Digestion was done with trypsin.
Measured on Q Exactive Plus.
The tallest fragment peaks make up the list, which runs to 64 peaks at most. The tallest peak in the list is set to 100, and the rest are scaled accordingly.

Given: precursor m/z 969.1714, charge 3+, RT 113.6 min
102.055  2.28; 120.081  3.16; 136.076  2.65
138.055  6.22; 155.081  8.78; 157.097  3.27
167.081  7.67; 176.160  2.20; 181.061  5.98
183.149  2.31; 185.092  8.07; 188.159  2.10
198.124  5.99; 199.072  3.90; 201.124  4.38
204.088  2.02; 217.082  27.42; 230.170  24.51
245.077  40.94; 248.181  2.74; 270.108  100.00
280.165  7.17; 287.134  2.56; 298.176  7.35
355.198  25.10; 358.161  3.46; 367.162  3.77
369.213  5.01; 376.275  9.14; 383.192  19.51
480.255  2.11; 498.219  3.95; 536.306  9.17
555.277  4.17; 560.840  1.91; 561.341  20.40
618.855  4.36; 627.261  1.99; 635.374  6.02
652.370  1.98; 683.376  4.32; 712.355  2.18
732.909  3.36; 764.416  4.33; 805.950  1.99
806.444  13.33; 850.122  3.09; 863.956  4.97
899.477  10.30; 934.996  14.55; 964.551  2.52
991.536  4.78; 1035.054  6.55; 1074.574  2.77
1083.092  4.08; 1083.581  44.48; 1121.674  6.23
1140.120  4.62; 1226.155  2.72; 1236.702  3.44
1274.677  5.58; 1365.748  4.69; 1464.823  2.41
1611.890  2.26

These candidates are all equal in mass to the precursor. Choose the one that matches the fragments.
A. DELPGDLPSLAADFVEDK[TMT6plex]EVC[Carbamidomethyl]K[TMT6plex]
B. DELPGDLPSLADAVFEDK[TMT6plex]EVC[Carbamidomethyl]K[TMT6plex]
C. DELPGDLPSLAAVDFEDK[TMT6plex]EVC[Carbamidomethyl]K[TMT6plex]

A

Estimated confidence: 0.99
Peak annotations: imm E = 102.055 | imm F = 120.081 | PG internal = 155.081 | PS-CO internal = 157.097 | PS-H2O internal = 167.081 | PS internal = 185.092 | SL internal = 201.124 | a2 = 217.082 | tag ion = 230.170 | b2 = 245.077 | PGD internal = 270.108 | LPS-H2O internal = 280.165 | LPS internal = 298.176 | b3 = 358.161 | PSLA internal = 369.213 | y1 = 376.275 | LPGD internal = 383.192 | y2 = 536.306 | PSLAAD internal = 555.277 | y5 2+ = 561.341 | y6 2+ = 618.855 | b6 = 627.261 | y3 = 635.374 | y7 2+ = 683.376 | y8 2+ = 732.909 | y4 = 764.416 | y9 2+ = 806.444 | y19 3+ = 850.122 | y10 2+ = 863.956 | y11 2+ = 899.477 | y12 2+ = 934.996 | y13 2+ = 991.536 | y14 2+ = 1035.054 | y15-H2O 2+ = 1074.574 | y15 2+ = 1083.581 | y5 = 1121.674 | y16 2+ = 1140.120 | y18 2+ = 1226.155 | y6 = 1236.702 | y19 2+ = 1274.677 | y7 = 1365.748 | y8 = 1464.823 | y9 = 1611.890